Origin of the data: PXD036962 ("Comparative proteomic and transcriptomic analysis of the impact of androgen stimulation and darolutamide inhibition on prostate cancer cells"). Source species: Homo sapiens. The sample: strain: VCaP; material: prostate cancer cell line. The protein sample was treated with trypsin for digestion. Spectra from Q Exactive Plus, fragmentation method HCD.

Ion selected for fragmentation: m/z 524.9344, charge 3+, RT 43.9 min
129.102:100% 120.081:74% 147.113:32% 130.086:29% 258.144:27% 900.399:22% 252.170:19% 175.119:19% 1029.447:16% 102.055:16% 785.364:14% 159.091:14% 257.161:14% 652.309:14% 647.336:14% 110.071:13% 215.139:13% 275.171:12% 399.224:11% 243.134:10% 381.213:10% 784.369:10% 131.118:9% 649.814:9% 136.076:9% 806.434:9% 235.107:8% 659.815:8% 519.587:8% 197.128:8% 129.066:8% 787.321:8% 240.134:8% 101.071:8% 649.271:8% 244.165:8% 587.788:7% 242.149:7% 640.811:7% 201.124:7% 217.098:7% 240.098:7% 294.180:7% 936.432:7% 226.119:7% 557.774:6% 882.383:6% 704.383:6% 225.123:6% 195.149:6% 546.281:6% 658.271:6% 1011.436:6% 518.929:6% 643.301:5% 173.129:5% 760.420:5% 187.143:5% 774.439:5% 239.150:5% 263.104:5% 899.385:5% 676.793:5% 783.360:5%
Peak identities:
| m/z | ion |
|---|---|
| 129.10 | y1-H2O |
| 147.11 | y1 |
| 130.09 | y1-NH3 |
| 258.14 | y2-NH3 |
| 252.17 | b2-H2O |
| 102.06 | imm E |
| 257.16 | y2-H2O |
| 652.31 | y10 2+ |
| 275.17 | y2 |
| 399.22 | b3 |
| 381.21 | b3-H2O |
| 649.81 | b10 2+ |
| 101.07 | imm Q |
| 587.79 | y9 2+ |
| 640.81 | b10-H2O 2+ |
| 518.93 | prec-H2O 3+ |
| 643.30 | y10-H2O 2+ |
Sequence: (+27.99)-IKELEQEREDQK
Confidence: 0.40
Observed mass: 1571.781 Da